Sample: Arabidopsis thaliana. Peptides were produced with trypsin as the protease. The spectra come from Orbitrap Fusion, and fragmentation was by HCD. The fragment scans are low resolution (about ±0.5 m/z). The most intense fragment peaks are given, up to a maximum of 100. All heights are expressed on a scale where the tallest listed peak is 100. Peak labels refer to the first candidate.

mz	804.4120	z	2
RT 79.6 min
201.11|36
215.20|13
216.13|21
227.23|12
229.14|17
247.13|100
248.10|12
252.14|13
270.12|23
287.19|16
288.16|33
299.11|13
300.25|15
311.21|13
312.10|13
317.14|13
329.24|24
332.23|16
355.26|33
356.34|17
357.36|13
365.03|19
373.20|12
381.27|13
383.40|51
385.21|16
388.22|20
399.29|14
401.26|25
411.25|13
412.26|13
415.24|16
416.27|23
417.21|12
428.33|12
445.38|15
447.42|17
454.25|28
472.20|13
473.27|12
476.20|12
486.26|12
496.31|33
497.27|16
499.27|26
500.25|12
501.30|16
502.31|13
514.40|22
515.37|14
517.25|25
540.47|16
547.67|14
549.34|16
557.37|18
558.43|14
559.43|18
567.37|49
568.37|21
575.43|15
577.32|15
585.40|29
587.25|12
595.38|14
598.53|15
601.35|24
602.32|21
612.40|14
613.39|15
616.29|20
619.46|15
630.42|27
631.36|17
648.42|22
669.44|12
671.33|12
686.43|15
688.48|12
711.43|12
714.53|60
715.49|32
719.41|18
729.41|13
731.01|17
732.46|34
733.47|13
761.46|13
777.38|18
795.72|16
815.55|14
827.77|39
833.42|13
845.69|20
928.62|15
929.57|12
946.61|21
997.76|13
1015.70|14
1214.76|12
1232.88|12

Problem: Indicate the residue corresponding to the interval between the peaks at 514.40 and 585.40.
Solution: Gap of 71.00 observed, consistent with residue mass 71.04 for alanine (A).

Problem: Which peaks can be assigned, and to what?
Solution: y(2)-H2O at 229.14, y(2) at 247.13, b(3)-H2O at 270.12, b(3) at 288.16, b(4) at 401.26, b(5)-H2O at 496.31, b(5) at 514.40, a(6) at 557.37, b(6)-H2O at 567.37, b(6)-H2O 13C at 568.37, y(5) at 575.43, b(6) at 585.40, b(7)-H2O at 714.53, b(7)-H2O 13C at 715.49, b(7) at 732.46, b(7) 13C at 733.47, precursor-H2O++ at 795.72, b(9) at 946.61

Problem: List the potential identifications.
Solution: EGTILAFLTSQAEVE
Chance of being right: 99%
Also possible: none in contention

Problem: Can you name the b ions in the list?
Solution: b3, b4, b5, b6, b7 and b9.

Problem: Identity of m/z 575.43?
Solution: For m/z 575.43, the assignment is y(5): the last 5 residues (QAEVE), charge 1+.

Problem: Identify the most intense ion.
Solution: The ion observed at m/z 247.13 is y(2). It represents the last 2 residues (VE), charge 1+.